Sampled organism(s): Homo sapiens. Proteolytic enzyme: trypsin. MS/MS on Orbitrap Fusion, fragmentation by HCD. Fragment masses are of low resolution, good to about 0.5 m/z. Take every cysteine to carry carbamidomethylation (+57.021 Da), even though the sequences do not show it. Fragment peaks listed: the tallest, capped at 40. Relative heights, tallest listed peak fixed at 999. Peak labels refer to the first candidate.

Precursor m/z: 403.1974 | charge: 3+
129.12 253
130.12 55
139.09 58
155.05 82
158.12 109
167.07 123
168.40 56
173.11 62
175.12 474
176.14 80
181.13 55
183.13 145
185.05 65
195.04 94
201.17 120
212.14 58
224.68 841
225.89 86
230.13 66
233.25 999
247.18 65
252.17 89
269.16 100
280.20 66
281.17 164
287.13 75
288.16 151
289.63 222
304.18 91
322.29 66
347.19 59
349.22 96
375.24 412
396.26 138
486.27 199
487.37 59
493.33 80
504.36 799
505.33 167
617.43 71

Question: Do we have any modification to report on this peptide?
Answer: Yep: oxidation on M6.

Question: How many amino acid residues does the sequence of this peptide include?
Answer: It contains 10 residues.

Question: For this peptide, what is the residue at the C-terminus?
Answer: Arginine, symbol R.

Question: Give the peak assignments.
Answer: y1 at 175.12, y2 at 288.16, y3 at 375.24, b2 at 201.17, y4-H2O at 486.27, b2-H2O at 183.13, a2 at 173.11, a3 at 287.13, y1-NH3 or b3(2+) at 158.12, y4 or y8(2+) at 504.36, y4-H2O iso1 at 487.37

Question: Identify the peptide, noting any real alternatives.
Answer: SLNQNM(+15.99)ESLR (98%)

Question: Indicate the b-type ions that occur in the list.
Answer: b2.

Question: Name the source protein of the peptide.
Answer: Spectrin alpha chain, erythrocytic 1 (SPTA1, P02549), residues 876 to 885.

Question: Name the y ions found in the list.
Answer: y1, y2 and y3.